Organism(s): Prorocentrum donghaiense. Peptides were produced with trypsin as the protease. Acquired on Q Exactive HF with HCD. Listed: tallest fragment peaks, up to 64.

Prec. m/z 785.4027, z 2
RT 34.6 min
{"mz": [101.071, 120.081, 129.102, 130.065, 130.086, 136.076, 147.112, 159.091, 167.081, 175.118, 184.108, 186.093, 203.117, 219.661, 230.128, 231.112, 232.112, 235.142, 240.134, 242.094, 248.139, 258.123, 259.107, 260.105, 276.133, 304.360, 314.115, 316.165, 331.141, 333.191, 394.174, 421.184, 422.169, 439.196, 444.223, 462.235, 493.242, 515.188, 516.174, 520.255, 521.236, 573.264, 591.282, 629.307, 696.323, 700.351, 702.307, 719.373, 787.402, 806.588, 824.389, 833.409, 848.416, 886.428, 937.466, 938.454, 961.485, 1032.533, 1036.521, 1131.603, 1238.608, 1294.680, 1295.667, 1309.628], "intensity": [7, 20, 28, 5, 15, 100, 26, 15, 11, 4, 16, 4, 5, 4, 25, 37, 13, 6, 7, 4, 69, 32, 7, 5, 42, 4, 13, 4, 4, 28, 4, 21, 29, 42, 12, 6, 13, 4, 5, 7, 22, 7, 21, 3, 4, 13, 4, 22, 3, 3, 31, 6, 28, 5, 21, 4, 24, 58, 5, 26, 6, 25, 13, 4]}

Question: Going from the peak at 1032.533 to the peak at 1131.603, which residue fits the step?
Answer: The gap amounts to 99.070; the matching residue is valine (V) at residue mass 99.068.

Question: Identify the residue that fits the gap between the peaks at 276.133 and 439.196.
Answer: The step is 163.063; tyrosine (Y) has residue mass 163.063 and matches it.

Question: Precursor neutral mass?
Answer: Result 1568.791 Da; calc: (m/z − 1.00728) × 2.

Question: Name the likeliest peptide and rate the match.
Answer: QFYVAIEKEEWK (prob. 0.99)

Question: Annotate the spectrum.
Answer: a1+ = 101.071; imm F = 120.081; y1-H2O+ = 129.102; y1-NH3+ = 130.086; imm Y = 136.076; y1+ = 147.112; imm W = 159.091; a2+ = 248.139; b2-H2O+ = 258.123; b2-NH3+ = 259.107; b2+ = 276.133; y2-NH3+ = 316.165; y2+ = 333.191; b3-H2O+ = 421.184; b3-NH3+ = 422.169; b3+ = 439.196; y3-H2O+ = 444.223; y3+ = 462.235; b4-H2O+ = 520.255; b4-NH3+ = 521.236; y4-H2O+ = 573.264; y4+ = 591.282; y5+ = 719.373; b7-H2O+ = 833.409; y6+ = 848.416; y7+ = 961.485; y8+ = 1032.533; y9+ = 1131.603; y10+ = 1294.680

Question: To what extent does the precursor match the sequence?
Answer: The computed m/z is 785.4010; the error is therefore +2.1 ppm.

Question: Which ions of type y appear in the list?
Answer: y1, y2, y3, y4, y5, y6, y7, y8, y9 and y10.